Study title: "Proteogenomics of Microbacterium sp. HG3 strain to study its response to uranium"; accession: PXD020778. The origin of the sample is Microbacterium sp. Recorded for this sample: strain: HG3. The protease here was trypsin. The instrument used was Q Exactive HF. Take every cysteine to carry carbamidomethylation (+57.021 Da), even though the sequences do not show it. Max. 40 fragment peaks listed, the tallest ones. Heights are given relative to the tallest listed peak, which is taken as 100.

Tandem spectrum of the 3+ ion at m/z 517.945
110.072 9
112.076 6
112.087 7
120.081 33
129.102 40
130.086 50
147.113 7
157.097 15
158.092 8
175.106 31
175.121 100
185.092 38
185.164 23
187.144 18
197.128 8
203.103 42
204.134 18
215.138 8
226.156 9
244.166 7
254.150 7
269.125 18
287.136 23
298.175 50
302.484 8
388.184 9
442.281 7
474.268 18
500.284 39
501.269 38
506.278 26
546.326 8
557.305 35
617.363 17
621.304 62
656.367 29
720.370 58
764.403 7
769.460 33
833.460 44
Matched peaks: 147.113 (y1 +K), 204.134 (y2 +G), 546.326 (y6), 617.363 (y7 +A), 764.403 (y8 +M[Oxidation]), 129.102 (y1-H2O), 130.086 (y1-NH3), 120.081 (Imm-F)
Candidates:
- VKQADFVM[Oxidation]ASAALGK	0.90
Modifications: oxidation on M8 | Monoisotopic mass: 1550.8127 Da | Intensity explained: 18% | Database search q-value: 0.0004 | Protein: ABC transporter permease (MLI01_17750, A0A4Y4B8Z2) | Protein positions: 198-212 | Order not fixed by the main ion series: V1-V7, S10-L13
Probable second peptide in the scan: TTLVDAM[Oxidation]LR/2 at m/z 518.28, with 175.121 (y1), 203.103 (b2), 506.278 (y4), 621.304 (y5), 720.370 (y6), 833.460 (y7)